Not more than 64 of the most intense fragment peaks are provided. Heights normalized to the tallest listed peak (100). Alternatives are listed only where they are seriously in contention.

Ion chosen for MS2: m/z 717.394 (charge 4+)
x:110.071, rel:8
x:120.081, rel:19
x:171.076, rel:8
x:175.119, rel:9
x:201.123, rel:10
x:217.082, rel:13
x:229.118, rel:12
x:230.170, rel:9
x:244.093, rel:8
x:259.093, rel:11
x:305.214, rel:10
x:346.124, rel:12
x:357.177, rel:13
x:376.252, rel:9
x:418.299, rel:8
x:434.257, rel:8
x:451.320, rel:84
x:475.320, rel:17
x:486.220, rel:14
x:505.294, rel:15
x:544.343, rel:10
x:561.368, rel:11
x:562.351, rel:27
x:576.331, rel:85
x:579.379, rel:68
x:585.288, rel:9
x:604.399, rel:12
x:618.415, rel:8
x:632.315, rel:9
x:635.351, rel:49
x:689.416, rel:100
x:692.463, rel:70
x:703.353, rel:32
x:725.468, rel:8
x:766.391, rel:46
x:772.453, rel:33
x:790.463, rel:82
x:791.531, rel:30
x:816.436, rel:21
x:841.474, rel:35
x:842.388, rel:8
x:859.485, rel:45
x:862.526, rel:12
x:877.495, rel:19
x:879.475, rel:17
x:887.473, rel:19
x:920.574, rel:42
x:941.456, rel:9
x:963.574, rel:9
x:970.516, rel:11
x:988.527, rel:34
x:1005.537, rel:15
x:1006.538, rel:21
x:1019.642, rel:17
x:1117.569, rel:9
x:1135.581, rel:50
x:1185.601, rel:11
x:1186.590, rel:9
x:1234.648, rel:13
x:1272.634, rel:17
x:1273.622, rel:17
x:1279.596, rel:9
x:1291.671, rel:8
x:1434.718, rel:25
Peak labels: 201.123 is internal EV-CO, 217.082 is internal SE, 229.118 is internal EV, 244.093 is internal GAD, 259.093 is internal EE, 305.214 is whole tag, 346.124 is internal SEE, 357.177 is internal EQV, 434.257 is b1, 451.320 is y1, 486.220 is internal DLEQ, 505.294 is b2, 561.368 is y2-H2O, 562.351 is y2-NH3, 576.331 is b3, 579.379 is y2, 689.416 is b4, 692.463 is y3, 772.453 is b5-H2O, 790.463 is b5, 791.531 is y4, 859.485 is b6-H2O, 877.495 is b6, 920.574 is y5, 988.527 is b7-H2O, 1006.538 is b7, 1019.642 is y6, 1117.569 is b8-H2O, 1135.581 is b8, 1234.648 is b9, 1291.671 is b10
ID: (tmtpro)-EAALTSEEVGADLEQVEVLQK(tmtpro), probability 99%
Modifications: a TMTpro tag on the N-terminus and a TMTpro tag on K21
Chemical formula: C112[13C]14H210N26[15N]4O44
Theoretical neutral mass: 2865.5468 Da
Intensity explained: 66%
Bonds covered: 16 of 20
Measured neutral mass: 2865.547 Da
Order taken from the database: A11-Q15

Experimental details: The sample was prepared from Rattus norvegicus. Sample details: material: hippocampus; time: young adult (8 weeks old at start); tmt mix: ethanol gavage and water gavage rats; fraction: 12. The digesting enzyme was trypsin. MS used: Q Exactive HF.